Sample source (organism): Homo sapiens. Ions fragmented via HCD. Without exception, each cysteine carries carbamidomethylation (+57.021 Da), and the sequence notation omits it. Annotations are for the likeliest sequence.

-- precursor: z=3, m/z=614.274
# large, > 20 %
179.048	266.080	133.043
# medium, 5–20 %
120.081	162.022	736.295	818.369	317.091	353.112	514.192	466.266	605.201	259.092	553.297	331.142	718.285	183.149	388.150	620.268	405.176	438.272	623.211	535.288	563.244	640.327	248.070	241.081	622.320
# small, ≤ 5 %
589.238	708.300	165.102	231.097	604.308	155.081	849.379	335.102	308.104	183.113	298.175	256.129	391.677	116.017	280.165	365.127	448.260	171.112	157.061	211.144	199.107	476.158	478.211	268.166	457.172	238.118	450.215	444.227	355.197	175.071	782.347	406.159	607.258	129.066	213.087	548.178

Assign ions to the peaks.
179.05 = y1, 266.08 = y2, 353.11 = y3, 563.24 = y5, 620.27 = y6, 818.37 = y8, 259.09 = b2, 406.16 = b3, 623.21 = b5, 736.30 = b6, 849.38 = b7, 248.07 = y2-H2O, 335.10 = y3-H2O, 241.08 = b2-H2O, 388.15 = b3-H2O, 548.18 = b4-H2O, 605.20 = b5-H2O, 718.29 = b6-H2O, 231.10 = a2, 708.30 = a6, 155.08 = int(GP), 157.06 = int(SS-H2O), 171.11 = int(GL), 175.07 = int(SS), 183.15 = int(PL-CO), 199.11 = int(PT), 211.14 = int(PL), 238.12 = int(PTG-H2O), 256.13 = int(PTG), 268.17 = int(GPL), 280.17 = int(PLS-H2O), 298.18 = int(PLS), 308.10 = int(FC), 331.14 = int(CGL), 355.20 = int(GPLS), 365.13 = int(FCG), 444.23 = int(CGLL), 466.27 = int(PTGPL), 478.21 = int(FCGL), 553.30 = int(PTGPLS), 120.08 = Imm-F, 133.04 = Imm-C(cam)

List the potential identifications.
EEFCGLLSSPTGPLSSC
How sure: almost certain, 99%

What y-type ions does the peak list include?
y1, y2, y3, y5, y6 and y8.

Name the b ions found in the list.
b2, b3, b5, b6 and b7.

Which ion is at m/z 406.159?
m/z 406.159: b3, the first 3 residues (EEF), charge 1+.